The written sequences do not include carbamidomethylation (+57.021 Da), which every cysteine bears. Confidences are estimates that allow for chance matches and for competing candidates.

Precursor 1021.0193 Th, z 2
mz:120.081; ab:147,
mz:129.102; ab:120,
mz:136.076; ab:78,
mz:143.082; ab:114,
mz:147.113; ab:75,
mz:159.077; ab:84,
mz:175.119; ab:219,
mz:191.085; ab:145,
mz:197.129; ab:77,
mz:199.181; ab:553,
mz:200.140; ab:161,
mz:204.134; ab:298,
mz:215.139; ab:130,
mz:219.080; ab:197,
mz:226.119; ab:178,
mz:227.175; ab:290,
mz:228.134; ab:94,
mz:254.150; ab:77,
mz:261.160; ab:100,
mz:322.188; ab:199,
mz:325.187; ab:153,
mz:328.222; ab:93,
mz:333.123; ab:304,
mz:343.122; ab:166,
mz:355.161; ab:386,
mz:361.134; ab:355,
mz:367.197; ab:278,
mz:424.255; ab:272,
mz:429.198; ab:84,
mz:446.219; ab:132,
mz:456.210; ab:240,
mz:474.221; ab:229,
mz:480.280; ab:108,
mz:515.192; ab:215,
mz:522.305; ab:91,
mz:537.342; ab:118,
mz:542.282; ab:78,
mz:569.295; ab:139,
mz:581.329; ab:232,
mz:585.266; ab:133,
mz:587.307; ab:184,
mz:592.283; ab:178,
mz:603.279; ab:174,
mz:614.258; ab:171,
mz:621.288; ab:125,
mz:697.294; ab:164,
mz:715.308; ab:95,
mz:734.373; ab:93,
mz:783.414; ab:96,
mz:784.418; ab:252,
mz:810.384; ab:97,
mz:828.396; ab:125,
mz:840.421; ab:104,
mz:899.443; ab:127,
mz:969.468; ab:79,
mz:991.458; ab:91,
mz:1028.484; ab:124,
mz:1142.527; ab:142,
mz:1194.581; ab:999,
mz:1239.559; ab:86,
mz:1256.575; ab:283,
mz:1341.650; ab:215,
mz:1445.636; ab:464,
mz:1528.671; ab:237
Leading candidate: IITGSDLFPQECVTLYGK (confident)
Mods: only the fixed ones | Formula: C92H145N21O29S | Monoisotopic mass: 2040.0238 Da | Precursor mass error: +0.1 ppm | Explained intensity: 44% | Backbone bonds with an ion: 12 of 17 | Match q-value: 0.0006 | Measured neutral mass: 2040.024 Da | Residues the ladder does not order: G4-D6, P9-Q10, C12-V13
Identified fragments:
mz:120.081; ab:147; assignment:imm. F,
mz:129.102; ab:120; assignment:y1-H2O,
mz:136.076; ab:78; assignment:imm. Y,
mz:143.082; ab:114; assignment:unassigned,
mz:147.113; ab:75; assignment:y1,
mz:159.077; ab:84; assignment:unassigned,
mz:175.119; ab:219; assignment:unassigned,
mz:191.085; ab:145; assignment:unassigned,
mz:197.129; ab:77; assignment:unassigned,
mz:199.181; ab:553; assignment:a2,
mz:200.140; ab:161; assignment:unassigned,
mz:204.134; ab:298; assignment:y2,
mz:215.139; ab:130; assignment:unassigned,
mz:219.080; ab:197; assignment:unassigned,
mz:226.119; ab:178; assignment:unassigned,
mz:227.175; ab:290; assignment:b2,
mz:228.134; ab:94; assignment:unassigned,
mz:254.150; ab:77; assignment:unassigned,
mz:261.160; ab:100; assignment:unassigned,
mz:322.188; ab:199; assignment:unassigned,
mz:325.187; ab:153; assignment:unassigned,
mz:328.222; ab:93; assignment:b3,
mz:333.123; ab:304; assignment:unassigned,
mz:343.122; ab:166; assignment:unassigned,
mz:355.161; ab:386; assignment:internal PQE,
mz:361.134; ab:355; assignment:internal TGSD,
mz:367.197; ab:278; assignment:y3,
mz:424.255; ab:272; assignment:unassigned,
mz:429.198; ab:84; assignment:unassigned,
mz:446.219; ab:132; assignment:unassigned,
mz:456.210; ab:240; assignment:unassigned,
mz:474.221; ab:229; assignment:unassigned,
mz:480.280; ab:108; assignment:y4,
mz:515.192; ab:215; assignment:internal PQEC,
mz:522.305; ab:91; assignment:unassigned,
mz:537.342; ab:118; assignment:unassigned,
mz:542.282; ab:78; assignment:unassigned,
mz:569.295; ab:139; assignment:b6-H2O,
mz:581.329; ab:232; assignment:y5,
mz:585.266; ab:133; assignment:unassigned,
mz:587.307; ab:184; assignment:b6,
mz:592.283; ab:178; assignment:unassigned,
mz:603.279; ab:174; assignment:unassigned,
mz:614.258; ab:171; assignment:internal PQECV,
mz:621.288; ab:125; assignment:unassigned,
mz:697.294; ab:164; assignment:unassigned,
mz:715.308; ab:95; assignment:internal PQECVT,
mz:734.373; ab:93; assignment:unassigned,
mz:783.414; ab:96; assignment:unassigned,
mz:784.418; ab:252; assignment:unassigned,
mz:810.384; ab:97; assignment:unassigned,
mz:828.396; ab:125; assignment:unassigned,
mz:840.421; ab:104; assignment:y7,
mz:899.443; ab:127; assignment:unassigned,
mz:969.468; ab:79; assignment:y8,
mz:991.458; ab:91; assignment:unassigned,
mz:1028.484; ab:124; assignment:unassigned,
mz:1142.527; ab:142; assignment:unassigned,
mz:1194.581; ab:999; assignment:y10,
mz:1239.559; ab:86; assignment:unassigned,
mz:1256.575; ab:283; assignment:unassigned,
mz:1341.650; ab:215; assignment:y11,
mz:1445.636; ab:464; assignment:unassigned,
mz:1528.671; ab:237; assignment:unassigned

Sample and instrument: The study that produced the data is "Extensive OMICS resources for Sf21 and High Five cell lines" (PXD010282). The study's record names Spodoptera frugiperda and Trichoplusia ni. Conditions of this sample: strain: Sf21; material: cells; extract: tryptic peptides, high pH reversed-phase prefractionated; method: MaxQuant Andromeda peak list, HCD FTMS. Digestion of the proteins employed trypsin. Fragments with a clear isotope pattern were recalculated as singly charged ions.